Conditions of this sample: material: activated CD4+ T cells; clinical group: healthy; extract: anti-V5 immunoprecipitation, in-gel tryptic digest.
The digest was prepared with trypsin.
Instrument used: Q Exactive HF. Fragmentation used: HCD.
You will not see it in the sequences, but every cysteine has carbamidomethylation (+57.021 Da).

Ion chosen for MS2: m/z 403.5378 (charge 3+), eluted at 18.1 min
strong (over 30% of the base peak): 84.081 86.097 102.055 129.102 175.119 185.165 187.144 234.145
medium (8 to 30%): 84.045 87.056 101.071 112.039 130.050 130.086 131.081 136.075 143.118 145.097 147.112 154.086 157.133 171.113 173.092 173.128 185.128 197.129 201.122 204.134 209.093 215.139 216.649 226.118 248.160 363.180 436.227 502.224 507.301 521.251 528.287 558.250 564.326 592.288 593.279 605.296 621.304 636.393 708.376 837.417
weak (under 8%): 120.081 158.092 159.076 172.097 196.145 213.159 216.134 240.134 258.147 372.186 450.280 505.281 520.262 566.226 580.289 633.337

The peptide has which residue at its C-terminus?
K = lysine.

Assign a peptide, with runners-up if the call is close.
1) [Acetyl]-SNKEGSGGFRK (0.99)

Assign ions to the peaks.
147.112: y1
450.280: y3
507.301: y4
564.326: y5
708.376: y7
837.417: y8
130.050: b1
372.186: b3
558.250: b5
129.102: y1-H2O
130.086: y1-NH3
102.055: a1
84.045: imm E-H2O
84.081: imm K-NH3
87.056: imm N
120.081: imm F